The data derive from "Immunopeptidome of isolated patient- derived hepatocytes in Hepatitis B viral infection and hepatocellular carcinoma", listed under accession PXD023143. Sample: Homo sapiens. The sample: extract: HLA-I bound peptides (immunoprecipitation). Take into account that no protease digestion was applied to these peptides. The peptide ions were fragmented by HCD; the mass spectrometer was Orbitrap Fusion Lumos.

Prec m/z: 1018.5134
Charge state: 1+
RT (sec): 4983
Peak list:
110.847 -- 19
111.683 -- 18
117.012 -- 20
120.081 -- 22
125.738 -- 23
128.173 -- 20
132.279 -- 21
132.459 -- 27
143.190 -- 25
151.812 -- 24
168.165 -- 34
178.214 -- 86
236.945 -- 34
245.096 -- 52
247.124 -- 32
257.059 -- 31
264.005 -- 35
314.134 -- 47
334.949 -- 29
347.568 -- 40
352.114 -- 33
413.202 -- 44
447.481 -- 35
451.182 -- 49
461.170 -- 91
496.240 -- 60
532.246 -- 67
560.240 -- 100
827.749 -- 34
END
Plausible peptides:
1. M(+15.99)PTDVVDLL: 0.90
PTMs: oxidation on M1
Monoisotopic mass: 1017.5052 Da
Mass error: +0.9 ppm
Annotation:
* 245.096 = b2
* 314.134 = internal-PTD
* 413.202 = internal-PTDV
* 461.170 = b4
* 496.240 = b5-CH4SO
* 532.246 = a5
* 560.240 = b5